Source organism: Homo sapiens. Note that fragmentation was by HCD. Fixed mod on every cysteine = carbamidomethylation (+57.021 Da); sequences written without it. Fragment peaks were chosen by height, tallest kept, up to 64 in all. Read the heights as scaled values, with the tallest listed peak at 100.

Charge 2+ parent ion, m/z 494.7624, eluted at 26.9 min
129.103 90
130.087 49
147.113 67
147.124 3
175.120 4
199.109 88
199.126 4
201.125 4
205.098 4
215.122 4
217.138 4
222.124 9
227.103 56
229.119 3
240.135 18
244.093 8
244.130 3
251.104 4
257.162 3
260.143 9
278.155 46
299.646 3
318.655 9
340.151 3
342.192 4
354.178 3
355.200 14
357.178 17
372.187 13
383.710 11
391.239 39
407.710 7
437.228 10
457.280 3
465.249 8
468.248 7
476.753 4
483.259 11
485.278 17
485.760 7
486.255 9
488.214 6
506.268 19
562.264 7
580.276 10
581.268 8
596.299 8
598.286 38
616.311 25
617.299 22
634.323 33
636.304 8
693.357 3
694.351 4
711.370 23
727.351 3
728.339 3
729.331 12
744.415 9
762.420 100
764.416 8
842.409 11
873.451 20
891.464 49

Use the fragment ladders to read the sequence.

Charge 2+ and m/z 494.7624 put the neutral mass of the precursor at 987.510 Da.

The y-ion series, read from the C-terminus, with a start of 19.018 (water plus a proton):
y1 147.113: +128.095 = K
y2 278.155: +131.042 = M
y3 391.239: +113.084 = L/I
y4 506.268: +115.029 = D
y5 634.323: +128.055 = Q
y6 762.420: +128.097 = K
y7 891.464: +129.044 = E
Gap between the last y ion and the whole peptide (MH+): 97.05 = P

b series, reading in from the N-terminus, initial value a proton (1.007):
b2 227.103: +226.096 = a gap (could be E + P, in either order)
b3 355.200: +128.097 = K
b4 483.259: +128.059 = Q
b5 598.286: +115.027 = D
b6 711.370: +113.084 = L/I
b7 842.409: +131.039 = M
Mass difference, last b ion to MH+ minus H2O: 128.10 = K

The matched sequence, PEKQDIMK, has a theoretical mass of 987.506 Da. Note that the steps do not separate L from I.

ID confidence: confident, 99%
Identified fragments: y1-H2O 129.103, y1-NH3 130.087, y1 147.113, a2 199.109, int. DI-CO 201.125, b2 227.103, int. DI 229.119, int. QD 244.093, int. KQ 257.162, y2-H2O 260.143, y2 278.155, b5²⁺ 299.646, b3 355.200, int. QDI 357.178, int. KQD 372.187, y3 391.239, y7-H2O²⁺ 437.228, b4-H2O 465.249, b4 483.259, parent-H2O²⁺ 485.760, y4 506.268, b5-H2O 580.276, b5 598.286, y5-H2O 616.311, y5-NH3 617.299, y5 634.323, b6-H2O 693.357, b6 711.370, y6-H2O 744.415, y6 762.420, b7 842.409, y7-H2O 873.451, y7 891.464